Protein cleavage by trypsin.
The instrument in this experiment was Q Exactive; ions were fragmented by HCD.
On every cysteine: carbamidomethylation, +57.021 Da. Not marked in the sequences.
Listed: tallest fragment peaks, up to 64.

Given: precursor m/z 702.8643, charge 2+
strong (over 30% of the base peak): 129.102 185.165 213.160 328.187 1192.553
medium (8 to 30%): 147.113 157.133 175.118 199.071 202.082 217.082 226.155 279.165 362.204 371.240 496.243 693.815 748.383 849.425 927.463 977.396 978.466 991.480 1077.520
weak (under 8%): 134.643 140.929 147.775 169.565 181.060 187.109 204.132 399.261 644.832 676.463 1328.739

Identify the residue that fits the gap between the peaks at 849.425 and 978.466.
Measured gap 129.041 versus residue mass 129.043: a match to glutamate (E).

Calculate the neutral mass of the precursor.
From (m/z − 1.00728) × 2 we get 1403.714 Da.

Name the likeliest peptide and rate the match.
IVDVETGESLGTGK
ID confidence: secure, 99%

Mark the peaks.
y1-H2O+ = 129.102, y1+ = 147.113, a2+ = 185.165, y2-NH3+ = 187.109, int(ES-H2O) = 199.071, y2+ = 204.132, b2+ = 213.160, int(ES) = 217.082, b3+ = 328.187, y4+ = 362.204, y8+ = 748.383, y9+ = 849.425, y10+ = 978.466, y12+ = 1192.553

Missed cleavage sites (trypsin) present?
No.